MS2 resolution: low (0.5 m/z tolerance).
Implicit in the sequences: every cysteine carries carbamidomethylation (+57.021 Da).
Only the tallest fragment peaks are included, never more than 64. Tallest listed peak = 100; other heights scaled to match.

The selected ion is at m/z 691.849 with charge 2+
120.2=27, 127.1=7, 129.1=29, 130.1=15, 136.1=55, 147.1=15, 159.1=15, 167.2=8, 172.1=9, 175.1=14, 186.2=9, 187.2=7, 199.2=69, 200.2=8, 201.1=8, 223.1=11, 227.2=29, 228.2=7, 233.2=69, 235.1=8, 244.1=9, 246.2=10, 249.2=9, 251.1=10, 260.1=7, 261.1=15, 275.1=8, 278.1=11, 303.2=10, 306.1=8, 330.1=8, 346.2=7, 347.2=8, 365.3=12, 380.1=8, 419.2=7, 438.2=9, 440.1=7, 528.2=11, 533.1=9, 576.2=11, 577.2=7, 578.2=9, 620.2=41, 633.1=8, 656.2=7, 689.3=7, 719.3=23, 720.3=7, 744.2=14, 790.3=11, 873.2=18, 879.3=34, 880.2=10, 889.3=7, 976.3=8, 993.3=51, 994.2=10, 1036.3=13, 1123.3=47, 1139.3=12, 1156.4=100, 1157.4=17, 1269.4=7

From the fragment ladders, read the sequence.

The precursor appears at m/z 691.849 with charge 2+; its neutral mass is 1381.683 Da.

y series read C-terminus first; origin at water plus a proton (19.018):
y1 175.1: +156.1 = R
y2 306.1: +131.0 = M
y3 419.2: +113.1 = L/I
y4 533.1: +113.9 = N
y5 620.2: +87.1 = S
y6 719.3: +99.1 = V
y7 879.3: +160.0 = C(+57.02)
y8 993.3: +114.0 = N
y9 1156.4: +163.1 = Y
y10 1269.4: +113.0 = L/I
MH+ minus the last y ion: 113.3 = L/I

This spectrum was matched to IIYNCVSNIMR, which has a computed mass of 1381.685 Da. Telling L from I takes more than these masses.

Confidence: 99%
Annotated peaks: Y immonium = 136.1, y1 = 175.1, a2 = 199.2, b2 = 227.2, y2 = 306.1, y3 = 419.2, y7^2 = 440.1, y4 = 533.1, y5 = 620.2, y6 = 719.3, y6 isotope = 720.3, y7 = 879.3, y7 isotope = 880.2, y8-NH3 = 976.3, y8 = 993.3, y8 isotope = 994.2, y9 = 1156.4, y9 isotope = 1157.4, y10 = 1269.4